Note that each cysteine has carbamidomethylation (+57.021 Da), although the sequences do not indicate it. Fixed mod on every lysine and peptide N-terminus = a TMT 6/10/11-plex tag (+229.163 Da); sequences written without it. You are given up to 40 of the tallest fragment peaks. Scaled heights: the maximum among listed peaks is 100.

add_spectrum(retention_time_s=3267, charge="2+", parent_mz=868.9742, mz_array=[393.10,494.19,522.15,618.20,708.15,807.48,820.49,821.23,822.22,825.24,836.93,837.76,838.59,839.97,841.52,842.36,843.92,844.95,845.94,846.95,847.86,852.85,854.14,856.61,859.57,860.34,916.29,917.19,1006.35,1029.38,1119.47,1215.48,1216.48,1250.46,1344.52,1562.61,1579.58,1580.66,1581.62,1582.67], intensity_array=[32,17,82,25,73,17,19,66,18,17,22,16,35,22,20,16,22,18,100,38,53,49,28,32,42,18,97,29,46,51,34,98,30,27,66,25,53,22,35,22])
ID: YEWIGQLMGAALR
Match confidence: 0.99
Alternatives: none close
Mods: only the fixed ones
Precursor mass error: +3.2 ppm
Bond coverage: 8 of 12
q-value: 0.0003
Organism: Homo sapiens
Precursor neutral mass: 1735.934 Da
Order taken from the database: G5-Q6, G9-L12
Fragment annotation: 393.10 is b1; 494.19 is a2; 522.15 is b2; 618.20 is y6; 708.15 is b3; 821.23 is b4; 822.22 is b4 iso1; 859.57 is parent-H2O 2+; 916.29 is y9; 917.19 is y9 iso1; 1006.35 is b6; 1029.38 is y10; 1119.47 is b7; 1215.48 is y11; 1216.48 is y11 iso1; 1250.46 is b8; 1344.52 is y12; 1562.61 is b12

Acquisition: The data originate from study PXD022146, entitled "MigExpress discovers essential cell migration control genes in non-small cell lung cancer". The origin of the sample is Homo sapiens. Experimental condition: material: cultured cells (cell lysate); medium: RPMI with 10% FBS. Protease used: trypsin. The mass spectrometer used was Orbitrap Fusion Lumos, with CID as the fragmentation method. Fragment masses are of low resolution, good to about 0.5 m/z.